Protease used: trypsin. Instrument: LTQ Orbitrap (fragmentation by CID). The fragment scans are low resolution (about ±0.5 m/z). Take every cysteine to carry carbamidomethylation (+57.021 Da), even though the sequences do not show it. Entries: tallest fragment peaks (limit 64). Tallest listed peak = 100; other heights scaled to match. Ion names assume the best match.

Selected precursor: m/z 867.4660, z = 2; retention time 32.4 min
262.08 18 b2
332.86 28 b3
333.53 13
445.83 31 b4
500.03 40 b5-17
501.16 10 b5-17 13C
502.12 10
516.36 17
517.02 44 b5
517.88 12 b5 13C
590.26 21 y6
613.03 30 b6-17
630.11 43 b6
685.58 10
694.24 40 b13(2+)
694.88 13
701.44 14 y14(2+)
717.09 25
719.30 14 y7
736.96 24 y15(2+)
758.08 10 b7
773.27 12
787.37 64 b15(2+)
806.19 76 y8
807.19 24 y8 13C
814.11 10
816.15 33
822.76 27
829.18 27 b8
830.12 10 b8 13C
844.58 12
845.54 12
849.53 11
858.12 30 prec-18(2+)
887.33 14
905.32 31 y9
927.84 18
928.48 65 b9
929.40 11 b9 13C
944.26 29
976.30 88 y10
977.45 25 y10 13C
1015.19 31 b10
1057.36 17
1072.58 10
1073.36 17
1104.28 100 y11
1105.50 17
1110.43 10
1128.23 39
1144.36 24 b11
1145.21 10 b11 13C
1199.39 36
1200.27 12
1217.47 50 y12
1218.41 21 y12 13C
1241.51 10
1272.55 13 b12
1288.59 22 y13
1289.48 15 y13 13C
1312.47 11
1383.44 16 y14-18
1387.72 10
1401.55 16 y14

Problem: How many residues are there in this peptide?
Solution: Peptide length = 17 residues.

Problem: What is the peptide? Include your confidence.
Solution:
1. NFALAIKAVSEKDGEAA - 99%

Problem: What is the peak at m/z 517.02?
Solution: That's b5 at m/z 517.02, in other words the first 5 residues (NFALA), charge 1+.

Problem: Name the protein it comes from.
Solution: Large ribosomal subunit protein uL10 (rplJ, A0A2T5IJD6), residues 150 to 166.